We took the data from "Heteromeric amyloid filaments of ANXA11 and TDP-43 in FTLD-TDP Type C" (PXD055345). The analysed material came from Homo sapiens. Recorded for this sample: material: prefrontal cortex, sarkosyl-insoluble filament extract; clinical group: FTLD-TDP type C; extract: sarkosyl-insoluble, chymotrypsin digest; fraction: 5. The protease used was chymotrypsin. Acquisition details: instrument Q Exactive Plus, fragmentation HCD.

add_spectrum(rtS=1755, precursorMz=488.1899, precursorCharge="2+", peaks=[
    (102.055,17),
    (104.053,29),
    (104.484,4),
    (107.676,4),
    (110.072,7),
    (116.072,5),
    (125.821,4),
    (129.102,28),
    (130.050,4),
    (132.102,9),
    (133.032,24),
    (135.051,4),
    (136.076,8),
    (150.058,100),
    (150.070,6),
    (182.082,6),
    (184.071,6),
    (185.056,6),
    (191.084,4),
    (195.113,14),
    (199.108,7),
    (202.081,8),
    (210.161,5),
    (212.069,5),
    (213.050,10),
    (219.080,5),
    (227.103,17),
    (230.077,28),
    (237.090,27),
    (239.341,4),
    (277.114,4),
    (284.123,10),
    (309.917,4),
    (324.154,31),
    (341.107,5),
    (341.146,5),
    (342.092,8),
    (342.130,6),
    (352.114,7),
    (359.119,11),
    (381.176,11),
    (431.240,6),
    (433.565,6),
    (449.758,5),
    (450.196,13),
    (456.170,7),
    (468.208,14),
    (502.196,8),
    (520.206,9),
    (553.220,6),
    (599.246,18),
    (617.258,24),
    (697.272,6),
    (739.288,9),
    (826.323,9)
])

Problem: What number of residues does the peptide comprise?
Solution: 9 residues long.

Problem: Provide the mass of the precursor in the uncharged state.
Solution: In daltons, 974.365, from (m/z − 1.00728) × 2.

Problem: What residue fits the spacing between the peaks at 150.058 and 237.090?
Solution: They sit 87.032 apart, and that matches serine (S) (residue mass 87.032).

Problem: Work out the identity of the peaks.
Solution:
- 150.058: y1
- 237.090: y2
- 520.206: y5
- 617.258: y6
- 230.077: b2
- 359.119: b3
- 456.170: b4
- 553.220: b5
- 739.288: b7
- 826.323: b8
- 219.080: y2-H2O
- 502.196: y5-H2O
- 599.246: y6-H2O
- 212.069: b2-H2O
- 213.050: b2-NH3
- 341.107: b3-H2O
- 342.092: b3-NH3
- 202.081: a2
- 195.113: internal-PP
- 199.108: internal-EP-CO
- 227.103: internal-EP
- 284.123: internal-PEG
- 324.154: internal-EPP
- 342.130: internal-DEP
- 381.176: internal-PPEG
- 468.208: internal-PPEGS
- 102.055: immonium E
- 104.053: immonium M

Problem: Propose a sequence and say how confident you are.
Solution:
#1 NDEPPEGSM [99%]

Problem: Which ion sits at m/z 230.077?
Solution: You are looking at b2 at m/z 230.077, which corresponds to the first 2 residues (ND), charge 1+.

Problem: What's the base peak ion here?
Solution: The signal at m/z 150.058 corresponds to y1, namely the last residue (M), charge 1+.